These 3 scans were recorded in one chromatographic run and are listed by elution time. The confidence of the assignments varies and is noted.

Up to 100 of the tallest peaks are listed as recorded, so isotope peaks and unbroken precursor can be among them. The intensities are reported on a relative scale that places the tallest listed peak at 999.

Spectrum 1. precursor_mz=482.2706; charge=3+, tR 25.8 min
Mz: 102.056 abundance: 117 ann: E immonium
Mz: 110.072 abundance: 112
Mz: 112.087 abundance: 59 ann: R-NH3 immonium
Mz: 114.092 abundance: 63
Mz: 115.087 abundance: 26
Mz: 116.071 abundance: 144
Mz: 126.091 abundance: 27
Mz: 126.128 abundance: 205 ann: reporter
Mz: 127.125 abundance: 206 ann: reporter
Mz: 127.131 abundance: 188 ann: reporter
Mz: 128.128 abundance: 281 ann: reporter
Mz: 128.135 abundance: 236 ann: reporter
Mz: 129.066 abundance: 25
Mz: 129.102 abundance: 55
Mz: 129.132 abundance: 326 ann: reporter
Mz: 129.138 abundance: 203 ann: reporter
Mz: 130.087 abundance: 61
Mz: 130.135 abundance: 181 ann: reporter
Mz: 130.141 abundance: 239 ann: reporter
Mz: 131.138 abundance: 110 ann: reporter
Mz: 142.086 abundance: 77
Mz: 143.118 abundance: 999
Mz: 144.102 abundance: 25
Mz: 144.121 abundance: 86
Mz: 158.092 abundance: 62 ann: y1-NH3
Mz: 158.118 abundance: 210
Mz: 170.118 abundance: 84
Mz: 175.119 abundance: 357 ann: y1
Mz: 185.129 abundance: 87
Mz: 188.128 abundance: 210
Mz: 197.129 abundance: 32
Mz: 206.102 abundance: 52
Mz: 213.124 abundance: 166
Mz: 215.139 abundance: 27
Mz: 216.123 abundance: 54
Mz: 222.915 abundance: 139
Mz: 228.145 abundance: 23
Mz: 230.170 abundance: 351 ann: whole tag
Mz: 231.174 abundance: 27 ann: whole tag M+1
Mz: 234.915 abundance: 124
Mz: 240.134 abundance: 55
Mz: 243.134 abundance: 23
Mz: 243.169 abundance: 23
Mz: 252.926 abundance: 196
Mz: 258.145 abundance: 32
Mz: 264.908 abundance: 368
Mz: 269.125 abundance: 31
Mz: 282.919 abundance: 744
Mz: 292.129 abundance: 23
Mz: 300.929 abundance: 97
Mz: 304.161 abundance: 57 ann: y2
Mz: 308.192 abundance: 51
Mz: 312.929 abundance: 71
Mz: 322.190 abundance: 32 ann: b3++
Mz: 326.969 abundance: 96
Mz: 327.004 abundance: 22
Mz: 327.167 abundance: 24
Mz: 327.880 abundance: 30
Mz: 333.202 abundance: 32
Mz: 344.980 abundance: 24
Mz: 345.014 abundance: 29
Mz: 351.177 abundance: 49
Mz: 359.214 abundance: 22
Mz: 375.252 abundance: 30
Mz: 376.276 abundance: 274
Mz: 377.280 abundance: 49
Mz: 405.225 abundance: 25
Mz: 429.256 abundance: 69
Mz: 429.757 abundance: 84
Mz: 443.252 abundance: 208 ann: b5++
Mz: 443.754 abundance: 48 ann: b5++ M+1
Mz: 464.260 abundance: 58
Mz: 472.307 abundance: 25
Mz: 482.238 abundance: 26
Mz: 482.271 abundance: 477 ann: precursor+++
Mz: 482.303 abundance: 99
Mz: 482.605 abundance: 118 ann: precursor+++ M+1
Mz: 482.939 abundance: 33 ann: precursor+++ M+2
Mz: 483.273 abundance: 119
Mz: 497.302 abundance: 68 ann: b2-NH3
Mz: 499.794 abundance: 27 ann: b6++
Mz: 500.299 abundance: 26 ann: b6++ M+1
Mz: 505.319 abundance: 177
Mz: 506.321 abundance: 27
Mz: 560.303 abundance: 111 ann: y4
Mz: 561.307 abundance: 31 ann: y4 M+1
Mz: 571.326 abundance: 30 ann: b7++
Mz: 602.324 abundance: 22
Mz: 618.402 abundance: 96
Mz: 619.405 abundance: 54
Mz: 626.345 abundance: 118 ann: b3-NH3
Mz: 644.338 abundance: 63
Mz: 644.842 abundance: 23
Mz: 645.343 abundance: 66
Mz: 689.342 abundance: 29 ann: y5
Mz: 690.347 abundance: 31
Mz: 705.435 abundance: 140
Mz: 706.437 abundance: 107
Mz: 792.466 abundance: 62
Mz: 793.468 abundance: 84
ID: (tmt)-QRELEIE(me)ER (tentative)
Measured neutral mass: 1443.790 Da

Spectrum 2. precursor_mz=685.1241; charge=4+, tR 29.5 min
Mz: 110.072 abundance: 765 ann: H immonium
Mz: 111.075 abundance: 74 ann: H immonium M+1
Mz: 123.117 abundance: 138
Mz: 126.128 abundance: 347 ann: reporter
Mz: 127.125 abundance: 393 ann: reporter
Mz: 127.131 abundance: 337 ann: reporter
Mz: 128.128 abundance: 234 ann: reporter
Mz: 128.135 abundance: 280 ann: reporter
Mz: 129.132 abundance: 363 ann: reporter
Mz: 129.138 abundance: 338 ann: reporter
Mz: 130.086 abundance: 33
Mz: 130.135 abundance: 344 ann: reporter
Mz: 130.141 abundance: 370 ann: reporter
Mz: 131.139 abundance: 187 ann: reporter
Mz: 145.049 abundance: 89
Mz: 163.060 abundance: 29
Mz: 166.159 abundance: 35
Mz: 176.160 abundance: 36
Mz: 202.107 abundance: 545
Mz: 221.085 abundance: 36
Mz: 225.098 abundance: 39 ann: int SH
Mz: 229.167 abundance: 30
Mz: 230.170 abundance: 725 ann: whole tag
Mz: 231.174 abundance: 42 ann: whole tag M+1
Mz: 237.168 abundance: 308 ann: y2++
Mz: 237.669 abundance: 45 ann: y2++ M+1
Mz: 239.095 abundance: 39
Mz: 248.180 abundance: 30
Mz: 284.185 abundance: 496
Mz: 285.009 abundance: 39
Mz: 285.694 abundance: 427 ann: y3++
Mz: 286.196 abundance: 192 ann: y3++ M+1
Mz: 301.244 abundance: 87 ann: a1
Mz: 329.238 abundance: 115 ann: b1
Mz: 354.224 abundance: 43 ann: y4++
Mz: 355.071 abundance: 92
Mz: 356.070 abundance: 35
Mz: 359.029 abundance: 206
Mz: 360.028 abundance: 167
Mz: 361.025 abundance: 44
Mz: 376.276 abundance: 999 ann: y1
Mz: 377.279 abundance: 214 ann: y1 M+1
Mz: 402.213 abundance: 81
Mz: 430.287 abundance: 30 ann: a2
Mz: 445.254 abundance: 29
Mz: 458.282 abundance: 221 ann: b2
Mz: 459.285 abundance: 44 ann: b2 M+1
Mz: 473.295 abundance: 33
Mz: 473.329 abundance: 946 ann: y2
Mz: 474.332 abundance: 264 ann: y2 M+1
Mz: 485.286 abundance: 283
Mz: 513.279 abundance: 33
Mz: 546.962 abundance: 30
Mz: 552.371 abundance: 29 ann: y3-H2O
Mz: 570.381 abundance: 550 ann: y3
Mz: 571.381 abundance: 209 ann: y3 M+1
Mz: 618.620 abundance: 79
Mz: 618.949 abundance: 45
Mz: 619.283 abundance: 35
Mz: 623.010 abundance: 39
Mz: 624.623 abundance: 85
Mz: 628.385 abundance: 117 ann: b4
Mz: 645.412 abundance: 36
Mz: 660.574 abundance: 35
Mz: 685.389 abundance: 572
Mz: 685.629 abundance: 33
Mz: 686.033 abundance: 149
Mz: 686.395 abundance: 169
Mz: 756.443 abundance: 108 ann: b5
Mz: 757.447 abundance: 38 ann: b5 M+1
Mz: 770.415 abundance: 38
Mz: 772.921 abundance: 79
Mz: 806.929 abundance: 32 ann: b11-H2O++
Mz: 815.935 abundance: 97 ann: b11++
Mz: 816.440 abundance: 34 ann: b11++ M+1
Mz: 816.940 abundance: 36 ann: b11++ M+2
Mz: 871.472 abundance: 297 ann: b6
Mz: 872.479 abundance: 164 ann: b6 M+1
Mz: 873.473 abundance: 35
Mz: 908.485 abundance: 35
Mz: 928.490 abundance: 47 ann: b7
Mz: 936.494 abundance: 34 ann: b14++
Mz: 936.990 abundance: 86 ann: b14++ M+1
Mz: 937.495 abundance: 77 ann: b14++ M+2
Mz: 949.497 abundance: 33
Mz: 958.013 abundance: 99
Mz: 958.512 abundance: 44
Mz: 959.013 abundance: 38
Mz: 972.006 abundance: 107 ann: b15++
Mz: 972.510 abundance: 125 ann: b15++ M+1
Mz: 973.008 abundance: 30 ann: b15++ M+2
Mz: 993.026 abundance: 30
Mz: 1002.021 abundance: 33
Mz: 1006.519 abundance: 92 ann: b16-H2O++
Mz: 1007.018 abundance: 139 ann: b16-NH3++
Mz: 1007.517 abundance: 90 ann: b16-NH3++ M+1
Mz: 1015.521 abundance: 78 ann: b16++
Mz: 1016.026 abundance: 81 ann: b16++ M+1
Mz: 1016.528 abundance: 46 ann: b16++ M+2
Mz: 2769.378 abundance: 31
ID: (tmt)-VELGQN(deam)GEEK(tmt)SPSGASHPPK(tmt) selected as M+1 (fair)
Measured neutral mass: 2736.467 Da (M+1 peak)

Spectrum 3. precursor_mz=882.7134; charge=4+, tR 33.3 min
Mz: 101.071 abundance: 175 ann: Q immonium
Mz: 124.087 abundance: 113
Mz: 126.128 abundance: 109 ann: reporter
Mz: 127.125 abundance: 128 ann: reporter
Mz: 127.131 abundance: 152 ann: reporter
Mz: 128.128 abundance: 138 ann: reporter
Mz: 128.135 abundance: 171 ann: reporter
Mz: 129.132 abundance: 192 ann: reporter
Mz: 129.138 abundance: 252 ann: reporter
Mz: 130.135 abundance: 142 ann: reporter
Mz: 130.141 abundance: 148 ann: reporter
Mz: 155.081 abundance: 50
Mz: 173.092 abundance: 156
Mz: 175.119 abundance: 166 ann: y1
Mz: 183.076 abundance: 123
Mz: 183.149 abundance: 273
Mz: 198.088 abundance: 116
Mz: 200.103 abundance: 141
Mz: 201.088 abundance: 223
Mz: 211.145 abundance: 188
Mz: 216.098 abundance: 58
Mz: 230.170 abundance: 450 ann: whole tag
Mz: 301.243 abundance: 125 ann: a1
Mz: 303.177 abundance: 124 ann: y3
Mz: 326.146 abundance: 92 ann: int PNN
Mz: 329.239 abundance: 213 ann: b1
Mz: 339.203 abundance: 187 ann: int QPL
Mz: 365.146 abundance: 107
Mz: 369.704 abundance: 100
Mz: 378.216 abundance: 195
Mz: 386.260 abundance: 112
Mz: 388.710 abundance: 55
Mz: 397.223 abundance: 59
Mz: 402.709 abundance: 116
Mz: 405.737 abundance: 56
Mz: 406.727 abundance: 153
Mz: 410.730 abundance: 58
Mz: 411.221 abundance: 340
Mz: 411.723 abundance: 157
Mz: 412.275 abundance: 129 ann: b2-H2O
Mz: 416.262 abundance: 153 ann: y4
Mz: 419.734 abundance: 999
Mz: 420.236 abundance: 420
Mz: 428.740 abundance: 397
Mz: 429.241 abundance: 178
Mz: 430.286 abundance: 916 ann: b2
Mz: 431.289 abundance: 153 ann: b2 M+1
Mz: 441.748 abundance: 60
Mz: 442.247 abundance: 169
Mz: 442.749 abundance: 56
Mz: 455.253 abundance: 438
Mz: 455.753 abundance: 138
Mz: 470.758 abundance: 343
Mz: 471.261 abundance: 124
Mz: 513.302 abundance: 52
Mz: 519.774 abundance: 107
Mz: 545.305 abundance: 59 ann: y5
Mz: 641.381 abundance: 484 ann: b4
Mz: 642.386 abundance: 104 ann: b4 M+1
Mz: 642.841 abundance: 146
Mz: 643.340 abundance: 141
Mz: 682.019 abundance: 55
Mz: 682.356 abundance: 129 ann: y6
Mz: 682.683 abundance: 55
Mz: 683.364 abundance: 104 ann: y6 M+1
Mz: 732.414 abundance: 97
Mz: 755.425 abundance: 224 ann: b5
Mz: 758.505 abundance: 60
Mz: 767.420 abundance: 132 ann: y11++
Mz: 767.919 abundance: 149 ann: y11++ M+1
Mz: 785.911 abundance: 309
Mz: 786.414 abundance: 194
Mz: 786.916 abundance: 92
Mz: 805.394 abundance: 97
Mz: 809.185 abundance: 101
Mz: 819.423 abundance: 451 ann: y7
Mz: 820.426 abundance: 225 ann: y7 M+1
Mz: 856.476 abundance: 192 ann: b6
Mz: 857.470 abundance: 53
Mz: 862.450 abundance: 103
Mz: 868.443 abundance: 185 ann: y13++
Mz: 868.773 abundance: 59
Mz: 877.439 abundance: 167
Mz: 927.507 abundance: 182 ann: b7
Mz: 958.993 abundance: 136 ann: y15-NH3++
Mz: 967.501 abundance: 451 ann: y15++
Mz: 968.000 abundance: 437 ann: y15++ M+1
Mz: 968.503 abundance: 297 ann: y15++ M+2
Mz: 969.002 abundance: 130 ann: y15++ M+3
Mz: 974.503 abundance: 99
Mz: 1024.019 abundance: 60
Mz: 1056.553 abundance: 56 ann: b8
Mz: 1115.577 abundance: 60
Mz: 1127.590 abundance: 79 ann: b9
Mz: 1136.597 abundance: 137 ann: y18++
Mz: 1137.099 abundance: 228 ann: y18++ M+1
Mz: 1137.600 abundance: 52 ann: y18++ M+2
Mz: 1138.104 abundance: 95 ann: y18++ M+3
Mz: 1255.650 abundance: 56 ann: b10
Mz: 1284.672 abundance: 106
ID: (tmt)-VTPNNTAEAQPLQPTSDLK(tmt)EDHHEIGAR selected as M+1 (firm)
Formula: C145[13C]8H246N42[15N]2O51 | Cleavages seen: 18 of 27 | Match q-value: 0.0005 | Measured neutral mass: 3526.824 Da (M+1 peak)

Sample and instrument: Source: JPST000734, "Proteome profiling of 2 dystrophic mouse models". Taxonomy: Mus musculus. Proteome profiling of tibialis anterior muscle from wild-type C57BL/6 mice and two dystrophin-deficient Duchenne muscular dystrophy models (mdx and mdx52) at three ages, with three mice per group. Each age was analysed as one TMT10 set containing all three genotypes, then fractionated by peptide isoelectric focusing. Muscle cryosections lysed in SDS, filter-aided digestion with trypsin, TMT10plex labelling, IPG-IEF pH 3.7-4.9 peptide fractionation; nanoLC C18 with DMSO/formic acid gradient, Q Exactive data-dependent top-5 HCD. Experimental condition: strain: C57BL/6 background; material: tibialis anterior muscle; health: mixed: healthy and Duchenne muscular dystrophy models; multiplexed genotypes: wild type, mdx, mdx52 (3 mice each); fraction: IEF fraction 71. Enzymatic digestion was performed using trypsin. Acquisition details: instrument Q Exactive, fragmentation HCD.